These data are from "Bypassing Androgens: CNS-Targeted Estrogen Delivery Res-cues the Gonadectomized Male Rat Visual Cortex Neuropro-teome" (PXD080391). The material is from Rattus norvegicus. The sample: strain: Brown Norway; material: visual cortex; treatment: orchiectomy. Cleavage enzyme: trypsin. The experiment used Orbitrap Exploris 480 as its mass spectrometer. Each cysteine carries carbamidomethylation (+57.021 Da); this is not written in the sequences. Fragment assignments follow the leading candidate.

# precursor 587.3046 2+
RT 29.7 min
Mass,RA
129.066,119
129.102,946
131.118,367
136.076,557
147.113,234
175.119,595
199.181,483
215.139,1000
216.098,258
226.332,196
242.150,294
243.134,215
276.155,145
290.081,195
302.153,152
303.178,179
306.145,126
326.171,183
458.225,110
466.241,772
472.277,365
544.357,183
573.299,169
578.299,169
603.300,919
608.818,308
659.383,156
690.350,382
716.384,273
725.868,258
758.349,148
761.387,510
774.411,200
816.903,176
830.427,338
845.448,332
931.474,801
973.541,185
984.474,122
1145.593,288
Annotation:
* 175.12 = y1
* 303.18 = y2
* 466.24 = y3
* 603.30 = y4
* 302.15 = y4²⁺
* 716.38 = y5
* 830.43 = y6
* 931.47 = y7
* 243.13 = b2
* 458.23 = b4
* 326.17 = b3-H2O
* 215.14 = a2
* 578.30 = precursor-H2O²⁺
* 216.10 = TN internal
* 136.08 = Y immonium
Candidate peptides:
1. EITNIHYQR, almost certain
Molecular formula: C51H80N16O16 | Explained intensity: 49% | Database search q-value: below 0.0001 | Protein match: Contactin-1 (Cntn1, Q63198) | Position in protein: 552-560 | Taxon: Rattus norvegicus | Order not fixed by the main ion series: E1-I2